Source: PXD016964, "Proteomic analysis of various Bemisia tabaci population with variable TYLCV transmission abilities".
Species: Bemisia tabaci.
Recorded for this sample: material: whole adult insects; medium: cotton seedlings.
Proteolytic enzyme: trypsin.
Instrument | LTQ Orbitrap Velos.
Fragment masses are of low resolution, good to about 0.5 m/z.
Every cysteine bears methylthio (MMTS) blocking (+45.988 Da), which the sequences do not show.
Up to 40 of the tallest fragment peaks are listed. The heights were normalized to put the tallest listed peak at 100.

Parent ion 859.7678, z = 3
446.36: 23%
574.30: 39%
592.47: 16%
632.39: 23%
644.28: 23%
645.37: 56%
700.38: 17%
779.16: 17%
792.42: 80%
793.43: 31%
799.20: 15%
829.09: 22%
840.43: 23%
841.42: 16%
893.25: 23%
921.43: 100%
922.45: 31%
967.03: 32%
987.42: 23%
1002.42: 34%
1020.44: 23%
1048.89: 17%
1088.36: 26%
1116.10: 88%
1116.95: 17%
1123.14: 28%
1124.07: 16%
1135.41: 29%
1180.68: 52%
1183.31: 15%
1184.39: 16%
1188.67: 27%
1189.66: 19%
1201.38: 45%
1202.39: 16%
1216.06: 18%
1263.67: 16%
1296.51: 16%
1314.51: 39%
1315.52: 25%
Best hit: TDGQLETIETLIQDVEFAQVEAK
Confidence: 99%
PTMs: none; Precursor mass error: -1.6 ppm; Share of listed intensity explained: 83%; Bonds covered: 14 of 22; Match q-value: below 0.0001; Organism: Bemisia tabaci
Assigned peaks:
446.36: 23% = y(4)
574.30: 39% = y(5)
592.47: 16% = b(11)-H2O^2
632.39: 23% = y(11)^2
644.28: 23% = b(6)
645.37: 56% = y(6)
700.38: 17% = ?
779.16: 17% = b(14)^2
792.42: 80% = y(7)
793.43: 31% = y(7)+i
799.20: 15% = ?
829.09: 22% = b(15)^2
840.43: 23% = b(8)-H2O
841.42: 16% = b(8)-H2O+i
893.25: 23% = b(16)^2
921.43: 100% = y(8)
922.45: 31% = y(8)+i
967.03: 32% = b(17)^2
987.42: 23% = b(9)
1002.42: 34% = b(18)^2
1020.44: 23% = y(9)
1048.89: 17% = ?
1088.36: 26% = b(10) or y(19)^2
1116.10: 88% = b(20)^2
1116.95: 17% = ?
1123.14: 28% = ?
1124.07: 16% = ?
1135.41: 29% = y(10)
1180.68: 52% = b(21)^2
1183.31: 15% = ?
1184.39: 16% = ?
1188.67: 27% = ?
1189.66: 19% = ?
1201.38: 45% = b(11)
1202.39: 16% = b(11)+i
1216.06: 18% = b(22)^2
1263.67: 16% = y(11)
1296.51: 16% = ?
1314.51: 39% = b(12)
1315.52: 25% = b(12)+i